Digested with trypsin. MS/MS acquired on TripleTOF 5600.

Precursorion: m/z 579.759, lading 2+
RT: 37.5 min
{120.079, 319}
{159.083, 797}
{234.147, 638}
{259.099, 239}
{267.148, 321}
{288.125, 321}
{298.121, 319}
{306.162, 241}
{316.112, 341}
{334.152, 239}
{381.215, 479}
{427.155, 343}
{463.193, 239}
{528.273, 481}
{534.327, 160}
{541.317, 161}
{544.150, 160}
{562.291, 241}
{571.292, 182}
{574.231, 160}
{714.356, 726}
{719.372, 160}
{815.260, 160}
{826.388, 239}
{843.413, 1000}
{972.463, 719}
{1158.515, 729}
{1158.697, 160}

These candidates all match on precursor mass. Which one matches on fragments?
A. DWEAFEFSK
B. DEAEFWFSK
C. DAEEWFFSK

DAEEWFFSK, listed as C. Number of matched b and y ions: 2 for A, 5 for B and 7 for C.

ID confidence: high
Annotation:
y6	843.413
precursor	1158.515
y5	714.356
y7	972.463
y2	234.147
y4	528.273
y3	381.215
b3	316.112
immonium F	120.079
y6-NH3	826.388